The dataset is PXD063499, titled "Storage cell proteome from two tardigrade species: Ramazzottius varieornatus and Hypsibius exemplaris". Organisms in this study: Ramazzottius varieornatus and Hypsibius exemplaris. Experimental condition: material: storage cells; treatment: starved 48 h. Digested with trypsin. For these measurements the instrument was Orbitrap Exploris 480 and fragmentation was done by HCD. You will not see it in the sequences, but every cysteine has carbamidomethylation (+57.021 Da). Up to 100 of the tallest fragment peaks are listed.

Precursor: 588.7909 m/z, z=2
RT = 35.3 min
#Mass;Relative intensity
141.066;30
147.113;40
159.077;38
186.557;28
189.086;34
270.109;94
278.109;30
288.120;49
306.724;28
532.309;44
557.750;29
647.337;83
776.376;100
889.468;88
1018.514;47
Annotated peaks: y1 +K 147.113, y5 532.309, y6 +D 647.337, y7 +E 776.376, y8 +L 889.468, y9 +E 1018.514, b2 +AS 159.077, b3 +E 288.120, b2-H2O 141.066, b3-H2O 270.109
Peptide call: ASELEDSAVQK
Confidence: 0.99
Alternatives: none close
Modified residues: none
Calculated mass: 1175.5670 Da
Precursor mass error: +0.2 ppm
Share of listed intensity explained: 80%
Bonds covered: 6 of 10
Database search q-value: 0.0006
Protein match: Uncharacterized protein (BV898_09753, A0A1W0WLN8)
Residues: 52-62
Species: Hypsibius exemplaris